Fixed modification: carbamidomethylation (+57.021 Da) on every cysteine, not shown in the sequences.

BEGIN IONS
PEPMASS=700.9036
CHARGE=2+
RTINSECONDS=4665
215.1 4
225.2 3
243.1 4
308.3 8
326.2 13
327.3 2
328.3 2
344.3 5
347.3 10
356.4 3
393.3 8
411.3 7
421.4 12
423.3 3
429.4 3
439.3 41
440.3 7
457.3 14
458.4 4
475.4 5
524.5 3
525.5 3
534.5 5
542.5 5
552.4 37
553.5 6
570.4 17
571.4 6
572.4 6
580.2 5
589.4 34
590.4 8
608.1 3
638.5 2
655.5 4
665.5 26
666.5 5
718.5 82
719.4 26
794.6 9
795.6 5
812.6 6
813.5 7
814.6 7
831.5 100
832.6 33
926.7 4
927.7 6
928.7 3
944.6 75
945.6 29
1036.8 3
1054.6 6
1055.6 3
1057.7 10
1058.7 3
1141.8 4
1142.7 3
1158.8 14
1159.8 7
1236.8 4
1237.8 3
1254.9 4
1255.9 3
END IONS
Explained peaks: 347.3 y3 +SLK | 475.4 y4 +Q | 589.4 y5 +N | 718.5 y6 +E | 831.5 y7 +L | 944.6 y8 +L | 1057.7 y9 +I | 1158.8 y10 +T | 243.1 b2 +EI | 344.3 b3 +T | 457.3 b4 +I | 570.4 b5 +L | 812.6 b7 +LE | 1054.6 b9 +NQ | 813.5 y7-H2O | 225.2 b2-H2O | 326.2 b3-H2O | 439.3 b4-H2O | 552.4 b5-H2O | 665.5 b6-H2O | 794.6 b7-H2O | 1036.8 b9-H2O | 1236.8 b11-H2O | 215.1 a2 | 429.4 a4 | 542.5 a5 | 553.5 b5-H2O iso1 | 590.4 y5 iso1 | 666.5 b6-H2O iso1 | 719.4 y6 iso1 | 795.6 b7-H2O iso1 | 832.6 y7 iso1 | 945.6 y8 iso1 | 1055.6 b9 iso1 | 1058.7 y9 iso1 | 1159.8 y10 iso1
Shortlist:
1. EITILLENQSLK - 99%
Monoisotopic mass: 1399.7922 Da
Mass error: +0.3 ppm
Intensity explained: 84%
Bonds covered: 8 of 11
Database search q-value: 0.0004
Species: Mesomycoplasma hyopneumoniae
Neutral mass: 1399.793 Da
Residues the ladder does not order: E1-I2, S10-K12

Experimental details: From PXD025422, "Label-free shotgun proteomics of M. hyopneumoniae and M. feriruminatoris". The study's record names Mesomycoplasma hyopneumoniae 232 and Mycoplasma feriruminatoris. Experimental condition: strain: 232; material: cells; medium: Hayflick medium without glucose with 0.5% sodium pyruvate; time: 48 h growth. Digestion enzyme: trypsin. Setup: LTQ Orbitrap Velos, CID. Fragment masses are of low resolution, good to about 0.5 m/z.